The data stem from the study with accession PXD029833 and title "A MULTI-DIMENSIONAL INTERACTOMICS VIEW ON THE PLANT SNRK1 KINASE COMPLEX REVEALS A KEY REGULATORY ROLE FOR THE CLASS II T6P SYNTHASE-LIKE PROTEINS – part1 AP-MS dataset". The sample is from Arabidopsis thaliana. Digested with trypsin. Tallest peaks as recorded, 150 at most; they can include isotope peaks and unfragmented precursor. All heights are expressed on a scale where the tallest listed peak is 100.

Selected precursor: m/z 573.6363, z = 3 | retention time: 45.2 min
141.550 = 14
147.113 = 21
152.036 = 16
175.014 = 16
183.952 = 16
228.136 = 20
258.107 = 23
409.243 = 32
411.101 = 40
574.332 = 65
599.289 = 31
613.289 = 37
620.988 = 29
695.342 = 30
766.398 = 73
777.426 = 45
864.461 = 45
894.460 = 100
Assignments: 147.113 is y1+ +K, 409.243 is y3+ +YV, 766.398 is y6+ +EVE, 894.460 is y7+ +Q, 613.289 is b7+, 695.342 is b8-NH3+, 228.136 is int(NL), 258.107 is int(QE)
Suggested sequence: AGAANLDVIQEVEYVK (confidence 90%)
PTMs: none
Formula: C76H123N19O26
Share of listed intensity explained: 51%
Bonds covered: 5 of 15
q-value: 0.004
Measured neutral mass: 1717.887 Da
Order taken from the database: A1-D7, V8-I9, E11-E13, Y14-V15